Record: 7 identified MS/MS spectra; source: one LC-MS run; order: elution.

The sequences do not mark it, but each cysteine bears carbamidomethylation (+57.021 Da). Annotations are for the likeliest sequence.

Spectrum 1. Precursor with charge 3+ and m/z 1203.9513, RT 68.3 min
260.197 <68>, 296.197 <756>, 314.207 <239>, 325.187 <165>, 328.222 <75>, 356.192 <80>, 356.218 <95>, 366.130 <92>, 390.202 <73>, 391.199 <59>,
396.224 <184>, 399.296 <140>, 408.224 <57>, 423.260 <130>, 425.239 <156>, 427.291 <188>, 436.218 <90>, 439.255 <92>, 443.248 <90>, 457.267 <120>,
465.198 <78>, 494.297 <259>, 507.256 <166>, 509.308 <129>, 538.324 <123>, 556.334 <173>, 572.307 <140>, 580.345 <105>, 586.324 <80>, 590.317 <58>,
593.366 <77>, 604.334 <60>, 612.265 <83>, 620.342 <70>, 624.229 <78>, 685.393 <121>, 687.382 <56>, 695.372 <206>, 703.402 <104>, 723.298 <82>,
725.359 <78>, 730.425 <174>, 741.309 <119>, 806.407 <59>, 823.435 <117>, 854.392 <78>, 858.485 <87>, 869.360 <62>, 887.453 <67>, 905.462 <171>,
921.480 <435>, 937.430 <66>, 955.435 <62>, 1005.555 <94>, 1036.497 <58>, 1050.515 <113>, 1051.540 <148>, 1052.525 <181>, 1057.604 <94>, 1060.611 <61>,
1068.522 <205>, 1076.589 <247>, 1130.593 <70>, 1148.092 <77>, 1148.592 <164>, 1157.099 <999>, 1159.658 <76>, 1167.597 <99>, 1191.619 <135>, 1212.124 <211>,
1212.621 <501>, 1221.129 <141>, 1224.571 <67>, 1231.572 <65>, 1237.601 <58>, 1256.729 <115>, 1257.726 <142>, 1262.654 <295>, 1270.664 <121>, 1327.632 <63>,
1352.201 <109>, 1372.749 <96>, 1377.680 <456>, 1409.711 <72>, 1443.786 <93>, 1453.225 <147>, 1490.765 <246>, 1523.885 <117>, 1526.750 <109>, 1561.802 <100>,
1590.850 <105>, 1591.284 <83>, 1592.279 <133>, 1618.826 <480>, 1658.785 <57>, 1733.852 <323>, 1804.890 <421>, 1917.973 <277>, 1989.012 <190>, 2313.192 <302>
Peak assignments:
260.197,y2 +LK
423.260,y3 +Y
494.297,y4 +A
593.366,y5 +V
730.425,y6 +H
858.485,y7 +Q
1005.555,y8 +F
1076.589,y9 +A
1191.619,y10 +N(deam)
1262.654,y11 +A
1377.680,y12 +D
1490.765,y13 +I
1561.802,y14 +A
1618.826,y15 +G
1733.852,y16 +D
1804.890,y17 +A
1917.973,y18 +L
1989.012,y19 +A
2313.192,y22 +PNL
1157.099,y22++
1221.129,y23++ +Q
1270.664,y24++ +V
1352.201,y25++ +Y
1409.711,y26++ +D
1453.225,y27++ +S
1526.750,y28++ +F
1591.284,y29++ +E
314.207,b3 +VTI
427.291,b4 +I
556.334,b5 +E
703.402,b6 +F
905.462,b8 +SD
1068.522,b9 +Y
1167.597,b10 +V
1148.092,y22-H2O++
1148.592,y22-NH3++
1212.124,y23-H2O++
1212.621,y23-NH3++
296.197,b3-H2O
538.324,b5-H2O
685.393,b6-H2O
887.453,b8-H2O
1050.515,b9-H2O
399.296,a4
325.187,VQP internal
328.222,TII internal
356.218,IIE internal
366.130,SDY internal
390.202,IEF internal
391.199,YVQ internal
396.224,PNLA internal
457.267,TIIE internal
465.198,SDYV internal
509.308,PNLAL internal
580.345,PNLALA internal
ID: VTIIEFSDYVQPNLALADGAIDAN(deam)AFQHVAYLK as its M+2 isotope
ID confidence: 90%
Mods: deamidation on N24; Theoretical neutral mass: 3606.8246 Da; Order not fixed by the main ion series: V1-I3, P12-L14, L32-K33

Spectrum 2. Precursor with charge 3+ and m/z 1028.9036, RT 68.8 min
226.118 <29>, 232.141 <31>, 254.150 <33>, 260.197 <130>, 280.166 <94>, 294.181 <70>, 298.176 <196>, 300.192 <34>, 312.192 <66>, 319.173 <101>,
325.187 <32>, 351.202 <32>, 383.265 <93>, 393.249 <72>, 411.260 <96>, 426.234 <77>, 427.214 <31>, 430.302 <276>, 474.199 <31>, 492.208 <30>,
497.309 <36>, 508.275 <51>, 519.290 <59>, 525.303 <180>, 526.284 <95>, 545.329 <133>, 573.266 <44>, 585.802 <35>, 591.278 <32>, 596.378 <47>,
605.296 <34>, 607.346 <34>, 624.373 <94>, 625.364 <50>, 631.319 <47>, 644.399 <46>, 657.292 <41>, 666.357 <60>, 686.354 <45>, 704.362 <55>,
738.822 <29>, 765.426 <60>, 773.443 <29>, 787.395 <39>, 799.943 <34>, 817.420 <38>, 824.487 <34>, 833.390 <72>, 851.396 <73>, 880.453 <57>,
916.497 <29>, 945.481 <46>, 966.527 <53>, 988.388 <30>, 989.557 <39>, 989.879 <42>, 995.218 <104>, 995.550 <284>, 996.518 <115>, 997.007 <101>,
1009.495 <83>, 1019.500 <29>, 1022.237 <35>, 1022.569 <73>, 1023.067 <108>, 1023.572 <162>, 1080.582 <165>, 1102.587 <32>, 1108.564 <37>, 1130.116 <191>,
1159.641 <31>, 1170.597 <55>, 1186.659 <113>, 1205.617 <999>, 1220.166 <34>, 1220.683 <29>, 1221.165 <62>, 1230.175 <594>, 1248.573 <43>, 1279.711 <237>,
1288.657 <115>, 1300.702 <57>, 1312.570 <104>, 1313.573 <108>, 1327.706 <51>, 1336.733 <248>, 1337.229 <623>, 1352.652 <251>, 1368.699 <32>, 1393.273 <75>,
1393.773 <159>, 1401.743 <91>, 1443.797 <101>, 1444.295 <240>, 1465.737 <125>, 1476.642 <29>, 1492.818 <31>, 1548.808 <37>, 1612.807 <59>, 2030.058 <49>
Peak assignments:
260.197,y2 +LK
430.302,y4 +GI
545.329,y5 +N(deam)
644.399,y6 +V
773.443,y7 +E
1300.702,y12
799.943,y15++ +AAR
966.527,y18++ +SFV
1023.067,y19++ +L
1080.582,y20++ +D
1130.116,y21++ +V
1186.659,y22++ +L
1230.175,y23++ +S
1279.711,y24++ +V
1336.733,y25++ +N
1393.273,y26++ +I
1443.797,y27++ +T
995.218,y28+++ +P
298.176,b3 +VPT
411.260,b4 +I
525.303,b5 +N
624.373,b6 +V
824.487,b8 +SL
1220.166,b23++
1221.165,y23-H2O++
280.166,b3-H2O
393.249,b4-H2O
508.275,b5-NH3
607.346,b6-NH3
1220.683,b12-H2O
383.265,a4
497.309,a5
596.378,a6
1022.237,p-H2O+++
1022.569,p-NH3+++
294.181,PTI-H2O internal
300.192,VSL internal
312.192,PTI internal
426.234,PTIN internal
995.550,y28+++ isotope
1023.572,y19++ isotope
1337.229,y25++ isotope
1393.773,y26++ isotope
1444.295,y27++ isotope
ID: VPTINVSLVDLSFVAARPTTVEEVN(deam)GILK as its M+2 isotope
ID confidence: 90%
Mods: deamidation on N25; Theoretical neutral mass: 3081.6962 Da; Order not fixed by the main ion series: S12-V14, A15-R17, P18-E22, G26-I27, L28-K29

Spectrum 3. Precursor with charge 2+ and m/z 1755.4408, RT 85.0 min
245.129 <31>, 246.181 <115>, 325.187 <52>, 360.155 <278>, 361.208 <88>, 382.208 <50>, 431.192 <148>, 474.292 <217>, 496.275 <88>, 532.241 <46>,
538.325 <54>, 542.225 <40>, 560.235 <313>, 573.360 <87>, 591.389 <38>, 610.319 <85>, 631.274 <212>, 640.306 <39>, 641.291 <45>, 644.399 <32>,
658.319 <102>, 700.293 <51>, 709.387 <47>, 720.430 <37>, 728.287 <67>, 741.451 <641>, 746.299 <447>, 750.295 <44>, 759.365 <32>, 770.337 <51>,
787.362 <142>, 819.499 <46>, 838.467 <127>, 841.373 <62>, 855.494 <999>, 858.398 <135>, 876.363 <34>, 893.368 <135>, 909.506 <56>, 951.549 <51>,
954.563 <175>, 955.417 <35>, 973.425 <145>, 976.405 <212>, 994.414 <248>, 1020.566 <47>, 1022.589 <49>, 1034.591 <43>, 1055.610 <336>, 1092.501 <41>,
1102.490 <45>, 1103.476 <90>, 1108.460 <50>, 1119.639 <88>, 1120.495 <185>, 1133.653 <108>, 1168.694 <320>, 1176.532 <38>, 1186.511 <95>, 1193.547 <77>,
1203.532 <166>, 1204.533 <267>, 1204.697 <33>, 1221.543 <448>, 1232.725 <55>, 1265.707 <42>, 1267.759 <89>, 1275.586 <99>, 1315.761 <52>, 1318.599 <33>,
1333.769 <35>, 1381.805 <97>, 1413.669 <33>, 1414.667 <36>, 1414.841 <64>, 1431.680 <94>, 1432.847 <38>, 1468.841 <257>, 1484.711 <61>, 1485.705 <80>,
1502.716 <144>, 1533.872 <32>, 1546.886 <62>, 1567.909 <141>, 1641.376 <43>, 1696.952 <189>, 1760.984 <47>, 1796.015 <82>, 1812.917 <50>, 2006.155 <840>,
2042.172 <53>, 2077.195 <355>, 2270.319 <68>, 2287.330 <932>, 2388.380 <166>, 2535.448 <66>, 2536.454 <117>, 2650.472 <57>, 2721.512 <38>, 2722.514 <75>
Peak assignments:
246.181,y2 +VK
361.208,y3 +D
474.292,y4 +L
573.360,y5 +V
644.399,y6 +A
741.451,y7 +P
855.494,y8 +N
954.563,y9 +V
1055.610,y10 +T
1168.694,y11 +L
1267.759,y12 +V
1381.805,y13 +N
1468.841,y14 +S
1567.909,y15 +V
1696.952,y16 +E
1796.015,y17 +V
2006.155,y19 +PL
2077.195,y20 +A
2287.330,y22 +PI
2388.380,y23 +T
2535.448,y24 +F
2650.472,y25 +D
2721.512,y26 +A
325.187,b3 +NLP
658.319,b6 +FDA
787.362,b7 +E
858.398,b8 +A
973.425,b9 +D
1120.495,b10 +F
1221.543,b11 +T
1318.599,b12 +P
1431.680,b13 +I
1502.716,b14 +A
838.467,y8-NH3
2270.319,y22-NH3
640.306,b6-H2O
641.291,b6-NH3
770.337,b7-NH3
841.373,b8-NH3
955.417,b9-H2O
1102.490,b10-H2O
1103.476,b10-NH3
1203.532,b11-H2O
1413.669,b13-H2O
1484.711,b14-H2O
759.365,a7
1092.501,a10
1193.547,a11
245.129,PF internal
360.155,PFD internal
382.208,VNPA internal
431.192,PFDA internal
496.275,PAVLD internal
538.325,PLVEV internal
560.235,PFDAE internal
591.389,PIAPLV internal
631.274,PFDAEA internal
1204.533,b11-H2O isotope
1414.667,b13-H2O isotope
1485.705,b14-H2O isotope
2536.454,y24 isotope
2722.514,y26 isotope
ID: NLPFDAEADFTPIAPLVEVSNVLTVNPAVLDVK as its M+2 isotope
ID confidence: 99%
Mods: none; Theoretical neutral mass: 3506.8549 Da; Order not fixed by the main ion series: N1-P3, F4-A6, P15-L16, V32-K33

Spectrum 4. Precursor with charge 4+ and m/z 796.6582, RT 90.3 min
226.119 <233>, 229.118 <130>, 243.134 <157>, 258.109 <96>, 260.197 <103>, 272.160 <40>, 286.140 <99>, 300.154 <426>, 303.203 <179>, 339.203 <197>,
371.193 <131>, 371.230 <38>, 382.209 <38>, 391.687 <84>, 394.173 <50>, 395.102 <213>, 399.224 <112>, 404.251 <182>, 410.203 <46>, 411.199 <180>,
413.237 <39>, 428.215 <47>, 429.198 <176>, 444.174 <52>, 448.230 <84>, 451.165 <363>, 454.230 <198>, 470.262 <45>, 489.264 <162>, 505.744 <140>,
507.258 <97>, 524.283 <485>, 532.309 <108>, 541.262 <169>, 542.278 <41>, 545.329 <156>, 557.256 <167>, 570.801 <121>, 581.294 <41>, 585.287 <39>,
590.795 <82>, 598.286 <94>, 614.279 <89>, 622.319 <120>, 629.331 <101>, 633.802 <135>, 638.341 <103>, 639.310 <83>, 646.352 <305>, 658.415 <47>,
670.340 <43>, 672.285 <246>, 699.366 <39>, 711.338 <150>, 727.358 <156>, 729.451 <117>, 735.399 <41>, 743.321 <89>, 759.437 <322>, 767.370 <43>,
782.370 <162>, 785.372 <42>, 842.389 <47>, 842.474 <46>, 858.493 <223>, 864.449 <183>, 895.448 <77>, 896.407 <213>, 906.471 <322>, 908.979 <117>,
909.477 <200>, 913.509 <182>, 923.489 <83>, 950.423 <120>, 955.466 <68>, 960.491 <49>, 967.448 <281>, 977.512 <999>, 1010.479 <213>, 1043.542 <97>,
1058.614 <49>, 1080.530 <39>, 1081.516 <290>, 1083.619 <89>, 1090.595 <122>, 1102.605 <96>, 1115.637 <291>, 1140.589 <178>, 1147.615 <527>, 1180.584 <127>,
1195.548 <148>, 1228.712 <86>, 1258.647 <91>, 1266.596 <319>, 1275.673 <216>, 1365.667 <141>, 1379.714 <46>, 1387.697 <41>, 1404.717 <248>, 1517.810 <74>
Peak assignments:
303.203,y3 +VGK
404.251,y4 +T
532.309,y5 +Q
646.352,y6 +N
759.437,y7 +L
906.471,y8 +M(ox)
977.512,y9 +A
489.264,y9++
1090.595,y10 +I
1147.615,y11 +G
1275.673,y12 +Q
638.341,y12++
1404.717,y13 +E
1517.810,y14 +I
908.979,y17++ +IGE
411.199,b4
524.283,b5 +I
639.310,b6 +D
767.370,b7 +Q
896.407,b8 +E
967.448,b9 +A
1080.530,b10 +L
1266.596,b12 +DA
1365.667,b13 +V
629.331,y6-NH3
842.474,y8-CH4SO
913.509,y9-CH4SO
960.491,y9-NH3
1083.619,y11-CH4SO
1258.647,y12-NH3
1387.697,y13-NH3
394.173,b4-NH3
507.258,b5-NH3
950.423,b9-NH3
226.119,PQ internal
229.118,ID internal
243.134,EI internal
258.109,QE internal
286.140,DAV internal
300.154,ALD internal
339.203,PQI internal
371.193,IEQ internal
399.224,LDAV internal
413.237,IGEI internal
428.215,IEQG internal
429.198,EALD internal
444.174,DQEA internal
454.230,PQID internal
909.477,y17++ isotope
ID: ANPQIDQEALDAVIGEIEQGIAM(ox)LNQTVGK as its M+2 isotope
ID confidence: 99%
Mods: oxidation on M23; Theoretical neutral mass: 3180.5973 Da; Order not fixed by the main ion series: A1-Q4, D11-A12, I14-E16, V28-K30

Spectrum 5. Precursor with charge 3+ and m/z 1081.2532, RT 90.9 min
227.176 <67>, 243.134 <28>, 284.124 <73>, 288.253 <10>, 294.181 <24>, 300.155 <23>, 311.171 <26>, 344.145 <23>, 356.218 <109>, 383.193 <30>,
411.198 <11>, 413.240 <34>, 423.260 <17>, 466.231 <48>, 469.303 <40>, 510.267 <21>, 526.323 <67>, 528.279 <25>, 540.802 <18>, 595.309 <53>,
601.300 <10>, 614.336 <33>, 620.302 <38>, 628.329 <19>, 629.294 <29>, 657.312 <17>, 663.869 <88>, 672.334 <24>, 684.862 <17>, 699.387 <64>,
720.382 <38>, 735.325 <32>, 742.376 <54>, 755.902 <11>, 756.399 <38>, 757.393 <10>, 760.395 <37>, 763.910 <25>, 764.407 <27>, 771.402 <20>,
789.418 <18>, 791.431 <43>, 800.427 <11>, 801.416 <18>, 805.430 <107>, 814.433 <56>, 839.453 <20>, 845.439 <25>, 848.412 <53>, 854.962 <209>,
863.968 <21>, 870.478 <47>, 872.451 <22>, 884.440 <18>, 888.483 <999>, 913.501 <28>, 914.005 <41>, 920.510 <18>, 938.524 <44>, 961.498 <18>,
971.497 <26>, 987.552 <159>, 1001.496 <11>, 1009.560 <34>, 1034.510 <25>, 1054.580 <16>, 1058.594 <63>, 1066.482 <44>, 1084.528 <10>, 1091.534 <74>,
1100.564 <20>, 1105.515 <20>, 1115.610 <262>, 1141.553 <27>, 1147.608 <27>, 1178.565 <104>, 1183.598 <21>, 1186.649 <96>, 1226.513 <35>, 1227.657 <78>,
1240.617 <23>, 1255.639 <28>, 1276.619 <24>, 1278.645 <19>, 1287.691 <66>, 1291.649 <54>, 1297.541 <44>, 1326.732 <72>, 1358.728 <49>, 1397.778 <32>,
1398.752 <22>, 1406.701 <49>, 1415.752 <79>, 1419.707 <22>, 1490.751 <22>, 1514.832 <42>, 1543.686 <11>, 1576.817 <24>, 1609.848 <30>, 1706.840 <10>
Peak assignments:
423.260,y3 +YLK
595.309,y5 +GD
791.431,y7 +PV
888.483,y8 +P
987.552,y9 +V
1058.594,y10 +A
1115.610,y11 +G
1186.649,y12 +A
1287.691,y13 +T
1358.728,y14 +A
1415.752,y15 +G
1514.832,y16 +V
227.176,b2 +IL
356.218,b3 +E
469.303,b4 +L
526.323,b5 +G
839.453,b8 +PDT
938.524,b9 +V
1009.560,b10 +A
1227.657,b12 +AF
1326.732,b13 +V
1397.778,b14 +A
870.478,y8-H2O
920.510,b9-H2O
1609.848,b16-H2O
243.134,LE internal
294.181,VPP internal
300.155,ELG internal
383.193,LGPD internal
413.240,LELG internal
466.231,PPVGD internal
629.294,PPVGDY internal
ID: ILELGPDTVAAFVAETVVGATAGAVPPVGDYLK as its M+1 isotope
ID confidence: 99%
Mods: none; Theoretical neutral mass: 3239.7329 Da; Order not fixed by the main ion series: P6-T8, A11-F12, E15-V17, P27-V28, G29-D30, Y31-K33

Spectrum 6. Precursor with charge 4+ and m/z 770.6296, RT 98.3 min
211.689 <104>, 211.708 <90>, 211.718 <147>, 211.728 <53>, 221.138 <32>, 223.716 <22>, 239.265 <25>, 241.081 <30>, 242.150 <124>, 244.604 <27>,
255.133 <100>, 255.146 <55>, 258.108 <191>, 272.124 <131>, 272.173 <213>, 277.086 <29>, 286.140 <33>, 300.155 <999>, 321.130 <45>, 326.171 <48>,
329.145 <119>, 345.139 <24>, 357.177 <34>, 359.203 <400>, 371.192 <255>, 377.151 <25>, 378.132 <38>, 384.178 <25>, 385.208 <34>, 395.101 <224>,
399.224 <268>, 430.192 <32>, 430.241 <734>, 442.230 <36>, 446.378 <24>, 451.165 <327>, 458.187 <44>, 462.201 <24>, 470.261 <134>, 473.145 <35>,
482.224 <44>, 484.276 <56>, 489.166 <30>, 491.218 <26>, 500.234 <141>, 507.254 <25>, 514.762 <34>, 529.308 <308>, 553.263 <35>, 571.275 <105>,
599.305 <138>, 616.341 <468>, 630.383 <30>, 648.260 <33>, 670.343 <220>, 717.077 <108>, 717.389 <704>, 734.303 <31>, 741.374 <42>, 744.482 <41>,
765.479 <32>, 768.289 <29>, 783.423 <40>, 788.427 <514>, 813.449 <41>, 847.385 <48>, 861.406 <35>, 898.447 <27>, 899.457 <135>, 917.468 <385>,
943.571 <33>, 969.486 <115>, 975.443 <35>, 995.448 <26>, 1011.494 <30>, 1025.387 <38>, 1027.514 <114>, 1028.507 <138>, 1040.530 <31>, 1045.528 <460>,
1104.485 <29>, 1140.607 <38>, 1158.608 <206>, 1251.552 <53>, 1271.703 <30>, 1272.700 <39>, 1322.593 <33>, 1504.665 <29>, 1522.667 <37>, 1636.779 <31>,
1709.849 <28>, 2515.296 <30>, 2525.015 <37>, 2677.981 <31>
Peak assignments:
272.173,y2 +PR
359.203,y3 +S
430.241,y4 +A
529.308,y5 +V
616.341,y6 +S
717.389,y7 +T
788.427,y8 +A
917.468,y9 +E
1045.528,y10 +Q
1158.608,y11 +L
1271.703,y12 +L
300.155,b3 +DAL
399.224,b4 +V
470.261,b5 +A
599.305,b6 +E
670.343,b7 +A
783.423,b8 +I
898.447,b9 +D
969.486,b10 +A
1040.530,b11 +A
255.146,y2-NH3
899.457,y9-H2O
1027.514,y10-H2O
1028.507,y10-NH3
1140.607,y11-H2O
242.150,LQ internal
258.108,QE internal
272.124,AEA internal
277.086,M(ox)E internal
329.145,QEA internal
345.139,DQT internal
371.192,LQE internal
377.151,QTM(ox) internal
378.132,TM(ox)E internal
385.208,AEAI internal
430.192,QEAT internal
442.230,LQEA internal
462.201,AFDQ internal
484.276,ELLQ internal
491.218,TM(ox)EL internal
1272.700,y12 isotope
ID: DALVAEAIDAAFDQTM(ox)ELLQEATSVASPR as its M+1 isotope
ID confidence: 99%
Mods: oxidation on M16; Theoretical neutral mass: 3077.4863 Da; Order not fixed by the main ion series: D1-L3, F12-E17, P28-R29

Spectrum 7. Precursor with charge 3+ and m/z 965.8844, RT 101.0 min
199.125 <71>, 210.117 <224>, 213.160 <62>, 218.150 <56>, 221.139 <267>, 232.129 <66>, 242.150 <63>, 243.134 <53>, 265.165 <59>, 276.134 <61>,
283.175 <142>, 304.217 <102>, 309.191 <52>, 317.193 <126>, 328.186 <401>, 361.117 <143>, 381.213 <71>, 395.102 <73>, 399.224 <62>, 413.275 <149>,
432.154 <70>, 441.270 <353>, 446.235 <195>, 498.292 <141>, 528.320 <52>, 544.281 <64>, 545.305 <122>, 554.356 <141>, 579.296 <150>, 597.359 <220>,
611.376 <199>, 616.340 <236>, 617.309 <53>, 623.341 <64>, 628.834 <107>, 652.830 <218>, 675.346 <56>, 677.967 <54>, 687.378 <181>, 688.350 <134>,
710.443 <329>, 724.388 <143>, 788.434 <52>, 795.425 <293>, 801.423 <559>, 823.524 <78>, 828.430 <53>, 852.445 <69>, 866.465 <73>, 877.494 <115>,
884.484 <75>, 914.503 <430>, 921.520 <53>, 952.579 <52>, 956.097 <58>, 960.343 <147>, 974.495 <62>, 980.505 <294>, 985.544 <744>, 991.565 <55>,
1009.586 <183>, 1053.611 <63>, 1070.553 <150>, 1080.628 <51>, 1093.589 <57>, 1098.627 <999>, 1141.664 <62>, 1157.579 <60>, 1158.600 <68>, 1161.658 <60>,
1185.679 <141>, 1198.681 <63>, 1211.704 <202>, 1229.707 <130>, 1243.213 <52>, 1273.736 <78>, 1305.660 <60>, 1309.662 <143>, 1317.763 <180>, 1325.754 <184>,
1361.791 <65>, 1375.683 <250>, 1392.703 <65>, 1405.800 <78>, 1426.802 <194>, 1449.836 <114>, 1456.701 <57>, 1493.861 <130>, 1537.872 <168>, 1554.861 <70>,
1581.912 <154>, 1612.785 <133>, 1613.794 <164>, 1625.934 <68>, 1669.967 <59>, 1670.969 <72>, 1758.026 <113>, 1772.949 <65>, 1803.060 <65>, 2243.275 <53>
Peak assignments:
317.193,y3 +AAR
446.235,y4 +E
545.305,y5 +V
616.340,y6 +A
687.378,y7 +A
801.423,y8 +N
914.503,y9 +L
985.544,y10 +A
1098.627,y11 +L
1211.704,y12 +I
1325.754,y13 +N
1426.802,y14 +T
1554.861,y15 +Q
1772.949,y17 +AF
213.160,b2 +IV
328.186,b3 +D
441.270,b4 +I
554.356,b5 +I
611.376,b6 +G
710.443,b7 +V
823.524,b8 +I
952.579,b9 +E
1009.586,b10 +G
1080.628,y11-H2O
597.359,y12-H2O++
413.275,a4
242.150,GIA internal
243.134,IE internal
276.134,FQ internal
399.224,DIIG internal
ID: IVDIIGVIEGIAFQTNILALNAAVEAAR as its M+1 isotope
ID confidence: 99%
Mods: none; Theoretical neutral mass: 2893.6277 Da; Order not fixed by the main ion series: I1-V2, A12-F13, A26-R28

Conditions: Organism of origin: Cupriavidus necator H16. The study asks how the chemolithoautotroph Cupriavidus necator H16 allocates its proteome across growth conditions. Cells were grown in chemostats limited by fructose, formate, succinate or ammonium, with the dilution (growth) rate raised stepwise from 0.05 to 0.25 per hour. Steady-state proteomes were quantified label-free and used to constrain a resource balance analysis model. Experimental condition: strain: H16 (DSM 428); genome: GCA_000009285.2; material: whole cells; setting: chemostat steady state; medium: minimal medium, ammonium limitation (fructose carbon source); dilution rate: 0.25 per hour. The proteins had been digested by trypsin. Instrument = Q Exactive HF; fragmentation = HCD.